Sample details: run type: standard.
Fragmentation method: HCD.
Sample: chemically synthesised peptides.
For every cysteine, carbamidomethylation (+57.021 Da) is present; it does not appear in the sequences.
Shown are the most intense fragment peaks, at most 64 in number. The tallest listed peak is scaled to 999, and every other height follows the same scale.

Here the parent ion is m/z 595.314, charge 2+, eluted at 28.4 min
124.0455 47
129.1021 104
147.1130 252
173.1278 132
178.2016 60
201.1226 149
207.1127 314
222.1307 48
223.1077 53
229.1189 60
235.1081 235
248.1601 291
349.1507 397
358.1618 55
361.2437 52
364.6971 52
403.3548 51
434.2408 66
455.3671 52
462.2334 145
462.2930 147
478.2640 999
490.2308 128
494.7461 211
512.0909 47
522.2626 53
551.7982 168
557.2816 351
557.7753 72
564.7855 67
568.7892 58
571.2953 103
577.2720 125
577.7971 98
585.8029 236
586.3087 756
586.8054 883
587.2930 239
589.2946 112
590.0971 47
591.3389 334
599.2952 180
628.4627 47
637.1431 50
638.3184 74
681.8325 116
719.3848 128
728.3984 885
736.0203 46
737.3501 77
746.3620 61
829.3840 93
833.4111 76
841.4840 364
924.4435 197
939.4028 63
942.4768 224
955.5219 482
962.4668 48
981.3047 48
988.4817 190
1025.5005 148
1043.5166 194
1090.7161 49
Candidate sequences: {"SFNLHETITK": 0.99}
Elemental formula: C53H84N14O17; Monoisotopic mass: 1188.6139 Da; Intensity explained: 68%; Order not shown by the fragments: none
Matched peaks: 478.2640 [y8^2+] | 728.3984 [y6] | 586.8054 [prec-NH3^2+] | 586.3087 [prec-H2O^2+] | 955.5219 [y8] | 349.1507 [b3] | 841.4840 [y7] | 591.3389 [y5] | 207.1127 [a2] | 248.1601 [y2] | 147.1130 [y1] | 235.1081 [b2] | 942.4768 [b8] | 1043.5166 [b9] | 599.2952 [b5] | 551.7982 [y9^2+] | 1025.5005 [b9-H2O] | 462.2930 [y4] | 462.2334 [b4] | 129.1021 [y1-H2O] | 571.2953 [a5] | 829.3840 [b7] | 434.2408 [a4] | 522.2626 [b9^2+] | 364.6971 [y6^2+] | 361.2437 [y3]